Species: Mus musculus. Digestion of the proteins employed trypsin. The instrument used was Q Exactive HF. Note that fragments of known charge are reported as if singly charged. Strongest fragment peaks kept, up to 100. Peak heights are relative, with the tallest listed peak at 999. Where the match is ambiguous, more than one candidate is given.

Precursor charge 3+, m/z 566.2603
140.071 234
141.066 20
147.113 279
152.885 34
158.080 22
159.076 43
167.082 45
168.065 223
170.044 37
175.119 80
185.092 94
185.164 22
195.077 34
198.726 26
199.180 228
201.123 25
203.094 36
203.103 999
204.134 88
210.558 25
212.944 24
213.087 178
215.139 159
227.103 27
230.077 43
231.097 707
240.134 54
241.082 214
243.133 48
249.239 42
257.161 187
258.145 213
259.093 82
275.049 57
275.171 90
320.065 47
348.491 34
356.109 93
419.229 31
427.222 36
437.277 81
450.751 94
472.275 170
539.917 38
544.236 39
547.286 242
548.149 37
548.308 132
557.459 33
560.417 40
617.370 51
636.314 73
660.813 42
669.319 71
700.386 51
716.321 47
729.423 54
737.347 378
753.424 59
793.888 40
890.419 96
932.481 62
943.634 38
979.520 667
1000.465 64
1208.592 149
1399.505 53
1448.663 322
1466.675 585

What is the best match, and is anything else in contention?
  TEEEDNPEHVEIQK (prob. 99%)

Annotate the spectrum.
147.113	y1
203.103	a2
213.087	b2-H2O
215.139	internal-EI-CO
227.103	internal-PE
230.077	internal-DN
231.097	b2
241.082	internal-EE-H2O
243.133	internal-EI
257.161	y2-H2O
258.145	y2-NH3
259.093	internal-EE
275.171	y2
547.286	y9²⁺
660.813	y11-NH3²⁺
669.319	y11²⁺
753.424	y6
979.520	y8
1208.592	y10
1448.663	y12-H2O
1466.675	y12

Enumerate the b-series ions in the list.
b2.

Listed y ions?
y1, y2, y6, y8, y9, y10, y11 and y12.